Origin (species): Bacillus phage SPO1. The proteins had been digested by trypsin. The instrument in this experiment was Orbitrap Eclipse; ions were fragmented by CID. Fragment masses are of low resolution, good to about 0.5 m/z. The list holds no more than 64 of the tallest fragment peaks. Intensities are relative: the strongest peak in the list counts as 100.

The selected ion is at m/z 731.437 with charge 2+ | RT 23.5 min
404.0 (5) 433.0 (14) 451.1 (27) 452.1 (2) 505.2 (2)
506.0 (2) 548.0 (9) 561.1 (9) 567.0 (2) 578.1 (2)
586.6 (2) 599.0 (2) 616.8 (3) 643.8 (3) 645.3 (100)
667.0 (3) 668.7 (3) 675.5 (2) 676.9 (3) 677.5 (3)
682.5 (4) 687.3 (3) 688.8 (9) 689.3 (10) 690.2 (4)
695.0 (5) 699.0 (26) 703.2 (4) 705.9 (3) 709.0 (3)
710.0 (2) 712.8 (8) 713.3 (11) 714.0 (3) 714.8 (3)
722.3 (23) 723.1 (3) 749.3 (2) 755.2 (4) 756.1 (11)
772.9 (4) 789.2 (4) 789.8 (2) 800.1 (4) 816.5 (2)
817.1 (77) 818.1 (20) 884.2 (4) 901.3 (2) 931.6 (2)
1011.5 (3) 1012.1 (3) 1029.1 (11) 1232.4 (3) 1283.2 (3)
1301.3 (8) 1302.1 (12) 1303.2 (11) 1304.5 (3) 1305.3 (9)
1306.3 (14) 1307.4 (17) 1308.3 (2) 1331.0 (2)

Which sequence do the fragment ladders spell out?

Since the precursor at m/z 731.437 has charge 2+, its neutral mass is 1460.859 Da.

We read the y series from the C-terminus, starting from water plus a proton (19.018):
y1 451.1: +432.1 = K(+304.21)
y2 548.0: +96.9 = P
y3 645.3: +97.3 = P
y5 901.3: +256.0 = possibly Q + Q
y6 1029.1: +127.8 = Q
Subtracting the last y ion from MH+: 432.8 = Q with the terminal +304.21

b-ion ladder, read starting at the N-terminus, from a single proton (1.007):
b1 433.0: +432.0 = Q with the terminal +304.21
b2 561.1: +128.1 = Q
b3 689.3: +128.2 = Q
b4 817.1: +127.8 = Q
From the last b ion to the whole peptide (MH+ - H2O): 626.8 = an unresolved gap

The peptide matched here is (+304.21)-QQQQPPK(+304.21); its mass is calculated as 1460.860 Da.

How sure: secure
Interpreted peaks:
m/z 433.0: b1
m/z 451.1: y1
m/z 452.1: y1 isotope
m/z 548.0: y2
m/z 561.1: b2
m/z 645.3: y3
m/z 689.3: b3
m/z 690.2: b3 isotope
m/z 722.3: p-H2O 2+
m/z 817.1: b4
m/z 818.1: b4 isotope
m/z 884.2: y5-NH3
m/z 901.3: y5
m/z 1029.1: y6